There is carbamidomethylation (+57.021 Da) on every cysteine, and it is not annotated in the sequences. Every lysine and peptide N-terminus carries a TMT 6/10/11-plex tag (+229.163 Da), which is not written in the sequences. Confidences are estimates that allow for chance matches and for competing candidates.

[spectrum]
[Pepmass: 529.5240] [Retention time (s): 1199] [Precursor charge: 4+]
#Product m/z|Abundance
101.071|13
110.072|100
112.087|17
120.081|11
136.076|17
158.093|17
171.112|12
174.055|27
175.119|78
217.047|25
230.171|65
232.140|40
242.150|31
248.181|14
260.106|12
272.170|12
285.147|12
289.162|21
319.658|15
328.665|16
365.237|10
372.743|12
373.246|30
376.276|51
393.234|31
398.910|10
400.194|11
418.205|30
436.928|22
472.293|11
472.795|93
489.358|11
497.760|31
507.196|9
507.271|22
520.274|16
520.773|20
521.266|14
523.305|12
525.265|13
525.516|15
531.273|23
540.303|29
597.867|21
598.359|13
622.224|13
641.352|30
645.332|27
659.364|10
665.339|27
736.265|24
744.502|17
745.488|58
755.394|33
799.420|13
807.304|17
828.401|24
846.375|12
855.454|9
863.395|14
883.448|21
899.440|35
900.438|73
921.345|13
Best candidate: LKEDLHNANDCDGR [firm]
Modifications: only the fixed ones; Chemical formula: C81[13C]8H145N25[15N]2O30S; Calculated mass: 2114.0580 Da; Bond coverage: 8 of 13; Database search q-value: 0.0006; Taxon: Rattus norvegicus; Precursor neutral mass: 2114.067 Da
Fragment assignments: 110.07 = immonium H; 112.09 = immonium R-NH3; 158.09 = y1-NH3; 175.12 = y1; 230.17 = cleaved tag; 232.14 = y2; 398.91 = b6^3; 436.93 = b7^3; 472.80 = b4^2; 507.20 = y4; 525.27 = parent-NH3^4; 525.52 = parent-NH3^4 13C; 597.87 = b6^2; 622.22 = y5; 736.27 = y6; 807.30 = y7; 921.35 = y8

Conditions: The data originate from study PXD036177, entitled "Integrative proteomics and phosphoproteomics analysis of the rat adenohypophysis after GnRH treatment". The sample analysed here came from Rattus norvegicus. The sample: material: adenohypophysis; multiplexed conditions: negative control and GnRH (gonadorelin) treated. The protease used was trypsin. Recorded with HCD fragmentation (instrument: Q Exactive HF).